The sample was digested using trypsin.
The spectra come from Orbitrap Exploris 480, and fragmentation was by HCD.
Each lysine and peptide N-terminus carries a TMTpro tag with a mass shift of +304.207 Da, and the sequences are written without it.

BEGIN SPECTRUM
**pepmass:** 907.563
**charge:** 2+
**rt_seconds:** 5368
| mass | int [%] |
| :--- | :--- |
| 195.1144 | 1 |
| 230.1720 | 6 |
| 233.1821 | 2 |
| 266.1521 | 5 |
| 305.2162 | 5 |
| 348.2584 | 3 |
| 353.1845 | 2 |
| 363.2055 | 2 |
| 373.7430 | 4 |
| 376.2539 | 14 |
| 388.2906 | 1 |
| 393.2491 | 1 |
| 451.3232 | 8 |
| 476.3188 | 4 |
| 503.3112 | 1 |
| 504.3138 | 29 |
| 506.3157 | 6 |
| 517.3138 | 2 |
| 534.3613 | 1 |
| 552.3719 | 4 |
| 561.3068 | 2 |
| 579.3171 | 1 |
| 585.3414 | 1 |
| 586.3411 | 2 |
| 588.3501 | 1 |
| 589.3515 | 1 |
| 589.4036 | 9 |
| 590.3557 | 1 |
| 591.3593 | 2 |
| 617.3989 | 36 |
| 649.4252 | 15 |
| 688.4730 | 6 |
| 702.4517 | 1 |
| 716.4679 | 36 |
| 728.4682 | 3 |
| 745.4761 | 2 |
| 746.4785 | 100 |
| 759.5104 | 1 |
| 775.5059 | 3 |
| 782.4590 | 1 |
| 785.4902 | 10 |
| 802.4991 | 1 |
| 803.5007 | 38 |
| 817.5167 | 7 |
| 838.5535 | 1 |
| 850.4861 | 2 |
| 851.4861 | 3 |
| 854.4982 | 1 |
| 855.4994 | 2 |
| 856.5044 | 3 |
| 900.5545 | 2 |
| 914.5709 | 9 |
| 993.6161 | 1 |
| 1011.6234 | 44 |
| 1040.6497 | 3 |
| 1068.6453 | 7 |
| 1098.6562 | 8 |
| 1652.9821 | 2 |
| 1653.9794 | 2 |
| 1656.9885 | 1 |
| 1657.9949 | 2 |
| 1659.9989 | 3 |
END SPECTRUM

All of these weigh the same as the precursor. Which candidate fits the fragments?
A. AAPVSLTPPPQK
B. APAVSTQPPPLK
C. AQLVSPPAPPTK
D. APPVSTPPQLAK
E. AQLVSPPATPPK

Result: C, AQLVSPPAPPTK. How many b and y ions match? 2 for A, 2 for B, 16 for C, 2 for D and 14 for E.

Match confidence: very high
Labelled peaks: [(195.1144, "int. PP"), (266.1521, "int. PPA"), (305.2162, "intact tag"), (348.2584, "a_1"), (353.1845, "int. SPPA"), (363.2055, "int. PPAP"), (376.2539, "b_1"), (451.3232, "y_1"), (476.3188, "a_2"), (504.3138, "b_2"), (506.3157, "y_7++"), (534.3613, "y_2-H2O"), (552.3719, "y_2"), (561.3068, "int. PPAPPT"), (589.4036, "a_3"), (590.3557, "y_9-H2O++"), (617.3989, "b_3"), (649.4252, "y_3"), (688.4730, "a_4"), (716.4679, "b_4"), (728.4682, "y_4-H2O"), (746.4785, "y_4"), (775.5059, "a_5"), (785.4902, "b_5-H2O"), (803.5007, "b_5"), (817.5167, "y_5"), (900.5545, "b_6"), (914.5709, "y_6"), (993.6161, "y_7-H2O"), (1011.6234, "y_7"), (1040.6497, "a_8"), (1068.6453, "b_8"), (1098.6562, "y_8")]